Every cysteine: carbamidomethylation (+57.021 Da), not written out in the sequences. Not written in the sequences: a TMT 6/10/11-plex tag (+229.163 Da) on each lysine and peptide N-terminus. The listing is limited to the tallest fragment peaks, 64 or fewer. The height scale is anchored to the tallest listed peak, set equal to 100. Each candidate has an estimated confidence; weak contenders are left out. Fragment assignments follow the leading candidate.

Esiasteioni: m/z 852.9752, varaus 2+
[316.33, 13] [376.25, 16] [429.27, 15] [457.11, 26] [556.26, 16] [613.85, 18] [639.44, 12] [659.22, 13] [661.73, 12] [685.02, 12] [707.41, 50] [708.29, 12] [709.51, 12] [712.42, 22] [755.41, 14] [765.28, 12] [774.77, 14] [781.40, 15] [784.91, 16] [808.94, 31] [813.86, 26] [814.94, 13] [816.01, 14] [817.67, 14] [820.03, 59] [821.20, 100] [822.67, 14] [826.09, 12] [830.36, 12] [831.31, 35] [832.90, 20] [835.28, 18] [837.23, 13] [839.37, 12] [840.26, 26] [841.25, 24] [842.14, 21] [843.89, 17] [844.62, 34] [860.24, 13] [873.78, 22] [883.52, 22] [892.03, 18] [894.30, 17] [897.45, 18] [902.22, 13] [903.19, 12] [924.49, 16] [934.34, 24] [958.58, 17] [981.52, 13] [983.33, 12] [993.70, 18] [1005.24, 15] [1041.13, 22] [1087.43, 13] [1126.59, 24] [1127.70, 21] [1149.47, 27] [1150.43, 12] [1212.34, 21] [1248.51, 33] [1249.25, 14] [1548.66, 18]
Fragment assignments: 429.27 [a2], 457.11 [b2], 556.26 [b3], 712.42 [b5], 781.40 [y6], 843.89 [precursor-H2O^2], 894.30 [y7], 924.49 [b7], 1149.47 [y10], 1150.43 [y10 M+1], 1248.51 [y11]
Likeliest peptide: NIVGVVLACNNFR (98%)
PTMs: only the fixed ones
Molecular formula: C72[13C]4H126N21[15N]O20S
Theoretical neutral mass: 1703.9344 Da
Error: +0.8 ppm
Matched intensity: 17%
Cleavages seen: 5 of 12
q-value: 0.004
Protein's organism: Mus musculus
Precursor neutral mass: 1703.936 Da

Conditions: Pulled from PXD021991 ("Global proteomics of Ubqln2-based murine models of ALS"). The study's record names Homo sapiens and Mus musculus. Recorded for this sample: material: hippocampus; tmt channels: Ubqln2 knockout and wild type littermates mixed; method: TMT10-plex SPS-MS3, Orbitrap Fusion; fraction: 1. The digest was prepared with trypsin. Ions fragmented via CID. The fragment scans are low resolution (about ±0.5 m/z).